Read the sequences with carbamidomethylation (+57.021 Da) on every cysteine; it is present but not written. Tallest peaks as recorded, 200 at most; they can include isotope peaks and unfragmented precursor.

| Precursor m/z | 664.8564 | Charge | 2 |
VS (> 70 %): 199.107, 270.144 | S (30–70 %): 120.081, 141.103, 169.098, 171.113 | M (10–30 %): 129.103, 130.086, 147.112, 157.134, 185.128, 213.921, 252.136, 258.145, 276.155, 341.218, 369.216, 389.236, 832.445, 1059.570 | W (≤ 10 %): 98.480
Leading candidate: TPAVQEATAALEK
Estimated confidence: 0.99
Mods: none | Formula: C57H97N15O21 | Calculated monoisotopic mass: 1327.6983 Da | Bonds covered: 7 of 12 | Precursor neutral mass: 1327.698 Da
Fragment assignments:
y(1)-H2O	129.10
y(1)-NH3	130.09
int PA-CO	141.10
y(1)	147.11
int AL-CO	157.13
int PA	169.10
a(2)	171.11
int AL	185.13
b(2)	199.11
b(3)-H2O	252.14
y(2)-H2O	258.15
b(3)	270.14
y(2)	276.16
a(4)	341.22
b(4)	369.22
y(3)	389.24
y(8)	832.45
y(10)	1059.57

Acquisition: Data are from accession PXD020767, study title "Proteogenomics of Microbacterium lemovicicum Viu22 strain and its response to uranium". Taxon: Microbacterium sp. LEw-1055. Experimental condition: strain: Viu22. The sample was digested using trypsin. Spectra were acquired on Q Exactive HF.